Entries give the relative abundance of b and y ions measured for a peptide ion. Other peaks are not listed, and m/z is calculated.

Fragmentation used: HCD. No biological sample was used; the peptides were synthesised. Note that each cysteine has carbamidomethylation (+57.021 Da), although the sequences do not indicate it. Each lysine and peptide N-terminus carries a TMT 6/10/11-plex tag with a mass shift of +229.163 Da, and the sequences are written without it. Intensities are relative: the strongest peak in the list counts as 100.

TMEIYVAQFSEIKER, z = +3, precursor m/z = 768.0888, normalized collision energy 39
175.119 62 y1
304.162 4 y2
331.218 33 b1
387.755 17 y4++
462.258 17 b2
495.793 8 y6++
569.327 12 y7++
591.301 88 b3
633.356 8 y8++
661.419 8 y3
668.875 21 y9++
704.385 100 b4
718.409 8 y10++
774.503 12 y4
799.941 8 y11++
856.483 8 y12++
867.448 75 b5
903.546 8 y5
921.004 4 y13++
966.517 25 b6
986.524 8 y14++
990.578 21 y6
1037.554 21 b7
1064.574 8 b14++
1137.646 21 y7
1165.612 8 b8
1265.705 12 y8
1336.742 17 y9

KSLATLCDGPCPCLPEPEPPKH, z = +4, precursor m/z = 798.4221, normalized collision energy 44
156.077 28 y1
257.171 3 y2++
294.218 2 b1++
305.697 21 y3++
337.734 7 b2++
354.224 68 y4++
394.276 16 b3++
429.794 34 b4++
467.271 3 y6++
480.318 83 b5++
513.335 25 y2
536.860 50 b6++
587.428 14 b1
610.387 44 y3
616.875 23 b7++
674.389 78 b8++
702.900 77 b9++
707.440 100 y4
751.426 7 b10++
787.544 10 b3
831.441 3 b11++
836.483 2 y5
858.581 14 b4
933.536 12 y6
959.629 14 b5
1072.713 7 b6
1159.631 5 y8
1232.744 2 b7
1347.771 8 b8
1404.792 4 b9

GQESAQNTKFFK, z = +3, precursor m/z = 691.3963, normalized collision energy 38
287.192 41 b1
376.276 100 y1
415.250 48 b2
514.339 26 y4++
523.344 77 y2
544.293 66 b3
564.863 36 y5++
621.884 34 y6++
631.325 52 b4
670.413 92 y3
685.913 18 y7++
701.888 70 b9++
702.362 72 b5
721.432 20 y8++
764.948 41 y9++
775.422 34 b10++
829.469 18 y10++
830.421 42 b6
848.957 24 b11++
893.499 11 y11++
944.464 32 b7
1027.670 13 y4
1045.511 13 b8
1128.718 8 y5
1242.761 7 y6
1441.857 4 y8

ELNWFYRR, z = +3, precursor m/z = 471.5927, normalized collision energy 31
166.114 2 y2++
175.119 52 y1
247.645 6 y3++
321.180 8 y4++
331.220 9 y2
359.213 21 b1
414.219 9 y5++
494.283 20 y3
527.783 27 y7++
586.340 100 b3
619.830 26 b7++
641.352 13 y4
772.419 28 b4
827.431 3 y5
919.488 8 b5
1054.558 2 y7
1082.551 3 b6

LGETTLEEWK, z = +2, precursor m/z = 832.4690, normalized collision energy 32
343.254 83 b1
376.276 90 y1
400.276 24 b2
529.318 72 b3
562.355 100 y2
630.366 30 b4
691.398 54 y3
731.414 37 b5
820.440 39 y4
844.498 30 b6
933.524 24 y5
973.540 46 b7
1034.572 22 y6
1102.583 57 b8
1135.620 28 y7
1264.662 6 y8
1288.662 15 b9
1321.684 40 y9